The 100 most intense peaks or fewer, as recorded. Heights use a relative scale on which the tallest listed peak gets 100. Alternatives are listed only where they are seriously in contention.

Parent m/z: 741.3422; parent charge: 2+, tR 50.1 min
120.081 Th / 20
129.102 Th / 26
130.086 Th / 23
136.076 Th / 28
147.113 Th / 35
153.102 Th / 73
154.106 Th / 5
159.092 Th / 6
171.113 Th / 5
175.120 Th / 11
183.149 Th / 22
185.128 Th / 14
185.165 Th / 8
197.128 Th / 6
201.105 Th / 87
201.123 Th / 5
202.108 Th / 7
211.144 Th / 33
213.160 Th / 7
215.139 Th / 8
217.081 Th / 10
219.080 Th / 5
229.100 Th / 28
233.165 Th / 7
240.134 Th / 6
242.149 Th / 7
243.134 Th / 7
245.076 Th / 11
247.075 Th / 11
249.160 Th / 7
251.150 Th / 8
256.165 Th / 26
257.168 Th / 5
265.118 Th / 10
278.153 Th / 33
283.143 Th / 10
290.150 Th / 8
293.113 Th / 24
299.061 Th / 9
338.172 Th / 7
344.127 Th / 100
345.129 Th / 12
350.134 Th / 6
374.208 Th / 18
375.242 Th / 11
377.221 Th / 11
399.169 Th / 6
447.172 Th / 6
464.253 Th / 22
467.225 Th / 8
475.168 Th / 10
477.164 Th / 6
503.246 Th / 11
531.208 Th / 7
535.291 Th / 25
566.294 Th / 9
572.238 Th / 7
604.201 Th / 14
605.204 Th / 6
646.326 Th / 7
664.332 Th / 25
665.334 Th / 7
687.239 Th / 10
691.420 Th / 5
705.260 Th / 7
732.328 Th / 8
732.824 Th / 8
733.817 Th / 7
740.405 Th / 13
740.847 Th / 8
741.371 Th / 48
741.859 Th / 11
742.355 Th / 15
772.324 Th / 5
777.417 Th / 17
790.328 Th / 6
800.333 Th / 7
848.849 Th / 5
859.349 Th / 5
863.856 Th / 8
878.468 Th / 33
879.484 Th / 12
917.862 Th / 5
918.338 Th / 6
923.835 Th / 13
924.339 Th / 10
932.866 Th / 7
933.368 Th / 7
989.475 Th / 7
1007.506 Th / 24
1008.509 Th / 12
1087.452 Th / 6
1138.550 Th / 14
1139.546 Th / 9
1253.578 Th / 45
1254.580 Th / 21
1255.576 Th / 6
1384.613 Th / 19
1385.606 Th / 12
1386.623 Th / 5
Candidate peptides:
#1 PMDMETIEASVMK (secure, 99%)
Elemental formula: C61H104N14O22S3
Monoisotopic mass: 1480.6612 Da
Precursor error: +5.8 ppm
Bond coverage: 12 of 12
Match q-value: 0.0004
Observed mass: 1480.670 Da
Order not fixed by the main ion series: none
Labelled peaks: y1 (147.113), y2 (278.153), y3 (377.221), y4 (464.253), y5 (535.291), y6 (664.332), y7 (777.417), y8 (878.468), y9 (1007.506), y10 (1138.550), y11 (1253.578), y12 (1384.613), b2 (229.100), b3 (344.127), b4 (475.168), b6 (705.260), y1-H2O (129.102), y1-NH3 (130.086), y6-H2O (646.326), b7-H2O (800.333), b10-H2O (1087.452), a2 (201.105), a4 (447.172), prec-H2O^2 (732.328), internal TI-H2O (197.128), internal TI (215.139), internal MD-CO (219.080), internal IE (243.134), internal MD (247.075), internal DMET (477.164), a2 isotope (202.108), b3 isotope (345.129), y6 isotope (665.334), prec-H2O^2 isotope (732.824), y9 isotope (1008.509), y10 isotope (1139.546), y11 isotope (1254.580), y11 2nd isotope (1255.576), y12 isotope (1385.606)

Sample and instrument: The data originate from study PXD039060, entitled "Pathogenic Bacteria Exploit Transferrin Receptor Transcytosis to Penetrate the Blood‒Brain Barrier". This sample is of Homo sapiens origin. Conditions of this sample: strain: HBMEC (human brain microvascular endothelial cells). Cleaved with trypsin. Run on Q Exactive HF, fragmented with HCD.